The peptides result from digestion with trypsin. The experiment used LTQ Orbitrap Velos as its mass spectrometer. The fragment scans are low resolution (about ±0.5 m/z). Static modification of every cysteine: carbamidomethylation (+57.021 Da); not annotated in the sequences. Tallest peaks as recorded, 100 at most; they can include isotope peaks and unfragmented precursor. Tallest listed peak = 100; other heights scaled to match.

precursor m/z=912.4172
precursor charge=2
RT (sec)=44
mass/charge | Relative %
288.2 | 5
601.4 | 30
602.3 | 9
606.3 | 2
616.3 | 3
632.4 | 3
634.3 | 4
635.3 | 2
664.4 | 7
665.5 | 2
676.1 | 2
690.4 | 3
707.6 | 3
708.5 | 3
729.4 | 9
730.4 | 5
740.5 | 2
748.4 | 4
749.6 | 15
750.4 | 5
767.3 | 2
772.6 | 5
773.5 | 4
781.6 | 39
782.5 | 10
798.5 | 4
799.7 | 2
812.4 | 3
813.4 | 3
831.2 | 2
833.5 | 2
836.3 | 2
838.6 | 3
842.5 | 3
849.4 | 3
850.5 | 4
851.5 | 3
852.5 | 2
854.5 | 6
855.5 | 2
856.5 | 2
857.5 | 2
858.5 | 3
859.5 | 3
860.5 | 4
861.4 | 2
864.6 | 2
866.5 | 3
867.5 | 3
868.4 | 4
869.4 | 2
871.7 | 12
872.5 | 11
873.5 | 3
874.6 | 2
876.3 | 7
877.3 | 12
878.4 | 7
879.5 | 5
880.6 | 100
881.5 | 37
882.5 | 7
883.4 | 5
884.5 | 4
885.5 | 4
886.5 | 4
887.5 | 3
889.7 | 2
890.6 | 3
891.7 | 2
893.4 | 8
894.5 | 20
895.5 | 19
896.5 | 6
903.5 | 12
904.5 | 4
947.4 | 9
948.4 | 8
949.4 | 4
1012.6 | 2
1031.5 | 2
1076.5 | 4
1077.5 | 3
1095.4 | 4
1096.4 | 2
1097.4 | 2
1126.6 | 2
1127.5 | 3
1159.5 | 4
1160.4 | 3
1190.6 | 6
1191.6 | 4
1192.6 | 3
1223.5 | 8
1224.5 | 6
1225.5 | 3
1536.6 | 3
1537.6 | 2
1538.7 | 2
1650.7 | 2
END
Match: FDFSHNEAM[Oxidation]KPSEIR
Confidence: 99%
Next best: none
Chemical formula: C79H118N22O26S; Precursor error: -6.0 ppm; Share of listed intensity explained: 31%; Cleavages seen: 8 of 14; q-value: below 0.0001; Order not fixed by the main ion series: F1-D2, F3-H5, P11-E13, I14-R15
Peak assignments: y2 288.2 | y5 601.4 | y5 13C 602.3 | a5 606.3 | b5-18 616.3 | b5 634.3 | b5 13C 635.3 | y6 729.4 | b6 748.4 | y13^2 781.6 | y7-18 858.5 | b7 877.3 | b7 13C 878.4 | precursor-18^2 903.5 | y8 947.4 | b8 948.4 | b8 13C 949.4 | y9 1076.5 | b9 1095.4 | b9 13C 1096.4 | y10 1190.6 | y10 13C 1191.6 | b10 1223.5 | b10 13C 1224.5 | b13 1536.6 | b13 13C 1537.6